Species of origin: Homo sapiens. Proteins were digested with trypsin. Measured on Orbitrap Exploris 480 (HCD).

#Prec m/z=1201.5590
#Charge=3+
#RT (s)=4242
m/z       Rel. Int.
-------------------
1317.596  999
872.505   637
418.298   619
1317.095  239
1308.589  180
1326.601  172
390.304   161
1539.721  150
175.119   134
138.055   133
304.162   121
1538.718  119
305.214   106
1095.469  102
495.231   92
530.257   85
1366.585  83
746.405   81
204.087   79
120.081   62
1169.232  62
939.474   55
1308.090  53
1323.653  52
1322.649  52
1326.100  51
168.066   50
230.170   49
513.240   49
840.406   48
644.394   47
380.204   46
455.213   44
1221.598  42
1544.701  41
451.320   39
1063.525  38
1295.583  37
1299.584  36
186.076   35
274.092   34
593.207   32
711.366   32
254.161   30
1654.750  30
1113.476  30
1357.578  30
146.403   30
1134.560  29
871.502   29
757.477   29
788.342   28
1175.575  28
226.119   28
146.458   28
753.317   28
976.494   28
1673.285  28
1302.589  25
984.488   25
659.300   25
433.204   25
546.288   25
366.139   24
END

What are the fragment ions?
- y1+, 175.119
- y2+, 304.162
- y3+, 433.204
- y4+, 546.288
- y6+, 746.405
- y8+, 976.494
- y9+, 1063.525
- y10+, 1134.560
- y11+, 1221.598
- y12+, 1322.649
- y14+, 1538.718
- b1+, 418.298
- b3+, 644.394
- b4+, 757.477
- b5+, 872.505
- y24-H3PO4++, 1317.095
- y24-NH3++, 1357.578
- a1+, 390.304
- int(PR), 254.161
- int(PELD), 455.213
- int(PRGS[Phospho]D), 593.207
- tag ion, 305.214
- y12+ isotope, 1323.653
- y14+ isotope, 1539.721

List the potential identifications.
[TMTpro]-LPELDPRGS[Phospho]DEENLDSETSASTESLLEER - 0.90; or [TMTpro]-LPELDPRGSDEENLDS[Phospho]ETSASTESLLEER - 0.10
Localization is not certain.